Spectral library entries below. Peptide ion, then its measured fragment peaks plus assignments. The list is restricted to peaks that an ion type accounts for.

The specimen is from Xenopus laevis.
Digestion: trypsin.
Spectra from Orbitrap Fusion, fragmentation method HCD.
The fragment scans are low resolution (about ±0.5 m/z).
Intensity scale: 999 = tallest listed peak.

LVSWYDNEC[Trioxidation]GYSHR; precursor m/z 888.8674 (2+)
159.0	693	imm. W
175.1	381	y1
185.1	435	a2
213.2	383	b2
300.2	190	b3
312.2	447	y2
381.2	115	y3-H2O
399.2	999	y3
400.1	220	y3 M+1
468.2	126	b4-H2O
562.2	293	y4
619.3	853	y5
620.3	205	y5 M+1
770.2	352	y6
771.3	147	y6 M+1
879.6	221	p-H2O^2
1013.4	203	y8
1014.4	114	y8 M+1
1128.4	334	y9
1129.3	188	y9 M+1
1274.4	128	y10-NH3
1291.4	306	y10
1292.4	206	y10 M+1
1564.5	133	y12
Match confidence: 0.90